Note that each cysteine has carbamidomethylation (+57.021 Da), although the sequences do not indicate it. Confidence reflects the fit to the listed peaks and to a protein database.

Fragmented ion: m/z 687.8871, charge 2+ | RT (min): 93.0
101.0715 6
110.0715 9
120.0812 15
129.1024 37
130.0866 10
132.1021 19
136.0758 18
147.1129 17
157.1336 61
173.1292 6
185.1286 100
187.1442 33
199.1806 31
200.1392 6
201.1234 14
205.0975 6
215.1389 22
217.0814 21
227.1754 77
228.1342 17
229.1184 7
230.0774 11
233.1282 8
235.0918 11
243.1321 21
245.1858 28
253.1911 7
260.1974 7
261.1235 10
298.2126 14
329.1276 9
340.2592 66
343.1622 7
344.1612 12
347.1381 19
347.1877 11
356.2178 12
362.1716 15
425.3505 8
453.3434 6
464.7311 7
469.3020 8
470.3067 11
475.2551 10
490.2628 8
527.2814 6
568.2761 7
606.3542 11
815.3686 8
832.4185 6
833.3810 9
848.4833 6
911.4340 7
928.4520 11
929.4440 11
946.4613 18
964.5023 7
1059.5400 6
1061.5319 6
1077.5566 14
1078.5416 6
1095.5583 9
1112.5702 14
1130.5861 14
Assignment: LALNDNKPYTIL (99%)
Monoisotopic mass: 1373.7555 Da
Bond coverage: 6 of 11
Observed mass: 1373.760 Da
Matched peaks:
132.1021	y1
136.0758	Y immonium
157.1336	a2
185.1286	b2
227.1754	y2-H2O
245.1858	y2
298.2126	b3
343.1622	int LND
344.1612	int PYT-H2O
362.1716	int PYT
475.2551	int PYTI
490.2628	int KPYT
527.2814	b5
606.3542	y5
848.4833	y7
1059.5400	y9-H2O
1077.5566	y9
1112.5702	b10-H2O
1130.5861	b10

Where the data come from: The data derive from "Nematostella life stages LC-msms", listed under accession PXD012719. The analysed material came from Nematostella vectensis. Cleaved with trypsin. Data were collected with HCD fragmentation on Q Exactive.